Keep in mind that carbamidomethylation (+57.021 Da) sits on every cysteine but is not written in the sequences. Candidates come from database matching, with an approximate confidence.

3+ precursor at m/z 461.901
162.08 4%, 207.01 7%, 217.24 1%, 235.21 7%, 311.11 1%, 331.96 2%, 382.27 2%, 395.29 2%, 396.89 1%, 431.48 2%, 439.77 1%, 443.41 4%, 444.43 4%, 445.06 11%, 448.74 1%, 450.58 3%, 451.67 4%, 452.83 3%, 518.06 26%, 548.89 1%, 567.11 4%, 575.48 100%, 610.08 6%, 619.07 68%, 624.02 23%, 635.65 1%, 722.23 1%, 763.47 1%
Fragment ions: 763.47: y(7) | 382.27: y(7)++ | 518.06: y(9)++ +DR | 575.48: y(10)++ +D | 619.07: y(11)++ +S | 235.21: b(2) +FS | 445.06: b(8)++ | 207.01: a(2)
Possible peptides:
1) FSDDRPVAYVSK: 99%
Theoretical neutral mass: 1382.6830 Da
Share of listed intensity explained: 76%
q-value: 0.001
Source protein: Vacuolar protein sorting-associated protein 62 (M408DRAFT_329508, A0A0C3B8I6)
Protein's organism: Serendipita vermifera
Measured neutral mass: 1382.681 Da

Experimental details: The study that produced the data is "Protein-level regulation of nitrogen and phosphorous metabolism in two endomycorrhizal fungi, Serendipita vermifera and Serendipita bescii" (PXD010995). The sample was taken from Serendipita vermifera MAFF 305830. Sample conditions: method: 2D LC-MS/MS, LTQ Orbitrap. The proteins had been digested by trypsin. Fragment tolerance: 0.5 m/z.